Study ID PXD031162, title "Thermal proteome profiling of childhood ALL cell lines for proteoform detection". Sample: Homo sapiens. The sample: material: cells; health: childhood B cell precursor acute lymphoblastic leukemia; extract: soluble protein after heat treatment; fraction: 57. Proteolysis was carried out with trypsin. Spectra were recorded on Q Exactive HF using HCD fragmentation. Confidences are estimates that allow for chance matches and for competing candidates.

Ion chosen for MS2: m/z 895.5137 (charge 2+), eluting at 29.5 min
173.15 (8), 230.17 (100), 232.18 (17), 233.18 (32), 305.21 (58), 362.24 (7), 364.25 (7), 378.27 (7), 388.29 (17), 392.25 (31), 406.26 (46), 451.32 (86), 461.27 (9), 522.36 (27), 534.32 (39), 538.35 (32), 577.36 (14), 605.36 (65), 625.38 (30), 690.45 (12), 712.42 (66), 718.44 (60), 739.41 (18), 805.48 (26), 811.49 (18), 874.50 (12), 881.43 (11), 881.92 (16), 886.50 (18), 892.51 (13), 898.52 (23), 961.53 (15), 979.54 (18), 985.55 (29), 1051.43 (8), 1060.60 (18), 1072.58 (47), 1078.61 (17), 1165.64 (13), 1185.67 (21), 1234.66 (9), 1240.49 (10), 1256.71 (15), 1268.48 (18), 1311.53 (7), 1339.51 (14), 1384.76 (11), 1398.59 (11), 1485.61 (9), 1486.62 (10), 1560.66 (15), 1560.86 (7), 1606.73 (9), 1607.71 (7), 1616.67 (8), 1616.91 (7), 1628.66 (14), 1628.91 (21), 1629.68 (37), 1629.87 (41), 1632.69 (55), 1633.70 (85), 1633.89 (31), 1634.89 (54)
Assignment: (tmtpro)-TQALSSSVSSSK(tmtpro) [firm, 99%]
Mods: a TMTpro tag on the N-terminus and a TMTpro tag on K12
Chemical formula: C63[13C]14H134N16[15N]4O27
Calculated mass: 1789.0078 Da
Precursor error: +2.8 ppm
Matched intensity: 52%
Bonds covered: 11 of 11
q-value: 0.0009
Protein's organism: Homo sapiens
Neutral mass: 1789.013 Da
Termini: one end was not made by the enzyme
Residues whose order the peaks leave open: none
Marked peaks: intact tag at 305.21, a1 at 378.27, b1 at 406.26, y1 at 451.32, b2 at 534.32, y2 at 538.35, a3 at 577.36, b3 at 605.36, y3 at 625.38, a4 at 690.45, y4 at 712.42, b4 at 718.44, b5 at 805.48, y5 at 811.49, b6-H2O at 874.50, precursor-H2O^2+ at 886.50, b6 at 892.51, y6 at 898.52, b7-H2O at 961.53, b7 at 979.54, y7 at 985.55, b8-H2O at 1060.60, y8 at 1072.58, b8 at 1078.61, b9 at 1165.64, y9 at 1185.67, b10-H2O at 1234.66, y10 at 1256.71, y11 at 1384.76